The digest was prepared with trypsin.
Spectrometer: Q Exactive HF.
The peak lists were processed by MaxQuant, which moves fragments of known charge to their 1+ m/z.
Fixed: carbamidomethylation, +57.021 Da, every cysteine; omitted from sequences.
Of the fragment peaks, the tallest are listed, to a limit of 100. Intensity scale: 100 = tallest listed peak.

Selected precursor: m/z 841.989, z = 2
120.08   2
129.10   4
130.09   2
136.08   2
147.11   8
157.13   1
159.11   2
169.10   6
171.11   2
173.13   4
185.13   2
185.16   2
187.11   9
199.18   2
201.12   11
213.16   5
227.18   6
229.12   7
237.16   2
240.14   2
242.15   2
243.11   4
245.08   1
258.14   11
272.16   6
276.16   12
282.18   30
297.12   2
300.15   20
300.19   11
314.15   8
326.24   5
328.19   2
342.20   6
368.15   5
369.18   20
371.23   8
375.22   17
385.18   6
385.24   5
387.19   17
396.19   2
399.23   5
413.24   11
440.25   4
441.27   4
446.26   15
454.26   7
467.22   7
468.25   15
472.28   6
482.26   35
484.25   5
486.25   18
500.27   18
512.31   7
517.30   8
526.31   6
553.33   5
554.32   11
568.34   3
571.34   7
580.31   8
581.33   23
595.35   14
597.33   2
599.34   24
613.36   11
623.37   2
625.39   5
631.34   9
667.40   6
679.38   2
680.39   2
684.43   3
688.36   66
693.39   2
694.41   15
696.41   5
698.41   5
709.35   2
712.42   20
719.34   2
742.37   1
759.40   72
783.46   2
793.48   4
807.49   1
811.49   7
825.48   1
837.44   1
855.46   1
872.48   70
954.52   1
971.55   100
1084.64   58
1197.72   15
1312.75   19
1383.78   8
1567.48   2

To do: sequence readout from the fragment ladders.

Precursor record: m/z 841.989 | charge 2+ | neutral mass 1681.963 Da.

Beginning at water plus a proton (19.018), read the y ions from the C-terminus:
y1 147.11: +128.09 = K
y2 276.16: +129.05 = E
y3 375.22: +99.06 = V
y4 446.26: +71.04 = A
y5 517.30: +71.04 = A
y6 631.34: +114.04 = N
y7 688.36: +57.02 = G
y8 759.40: +71.04 = A
y9 872.48: +113.08 = L/I
y10 971.55: +99.07 = V
y11 1084.64: +113.09 = L/I
y12 1197.72: +113.08 = L/I
y13 1312.75: +115.03 = D
y14 1383.78: +71.03 = A
From the final y ion to the whole peptide (MH+): 299.19 = an unresolved gap

The b series goes from the N-terminus, and its starting value is a proton (1.007):
b2 187.11: +186.10 = tentatively S + V, order unknown
b3 300.19: +113.08 = L/I
b4 371.23: +71.04 = A
b5 486.25: +115.02 = D
b6 599.34: +113.09 = L/I
b7 712.42: +113.08 = L/I
b8 811.49: +99.07 = V

Sequence with mass gaps: [gap 186.10]LADLLVLAGNAAVEK. Each L may be isoleucine.

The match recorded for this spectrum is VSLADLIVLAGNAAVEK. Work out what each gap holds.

Gap 186.10 -> VS (186.100)
Total: 1681.961 Da calculated, 1681.963 Da from the precursor.

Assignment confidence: almost certain, 99%
Peaks accounted for: 147.11 is y1 +K | 276.16 is y2 +E | 375.22 is y3 +V | 446.26 is y4 +A | 517.30 is y5 +A | 631.34 is y6 +N | 688.36 is y7 +G | 759.40 is y8 +A | 872.48 is y9 +L | 971.55 is y10 +V | 1084.64 is y11 +I | 1197.72 is y12 +L | 1312.75 is y13 +D | 1383.78 is y14 +A | 187.11 is b2 +VS | 300.19 is b3 +L | 371.23 is b4 +A | 486.25 is b5 +D | 599.34 is b6 +L | 712.42 is b7 +I | 811.49 is b8 +V | 129.10 is y1-H2O | 130.09 is y1-NH3 | 258.14 is y2-H2O | 500.27 is y5-NH3 | 742.37 is y8-NH3 | 855.46 is y9-NH3 | 954.52 is y10-NH3 | 169.10 is b2-H2O | 282.18 is b3-H2O | 468.25 is b5-H2O | 581.33 is b6-H2O | 694.41 is b7-H2O | 793.48 is b8-H2O | 159.11 is a2 | 571.34 is a6 | 684.43 is a7 | 157.13 is internal-LA-CO | 171.11 is internal-AV | 173.13 is internal-SL-CO | 185.13 is internal-LA | 185.16 is internal-IV-CO | 199.18 is internal-LI-CO | 201.12 is internal-SL | 213.16 is internal-IV | 227.18 is internal-LI | 229.12 is internal-DL | 242.15 is internal-LAG | 243.11 is internal-AGN | 272.16 is internal-SLA | 300.15 is internal-LAD | 314.15 is internal-AGNA | 326.24 is internal-LIV | 342.20 is internal-DLI | 387.19 is internal-SLAD | 413.24 is internal-LADL | 441.27 is internal-DLIV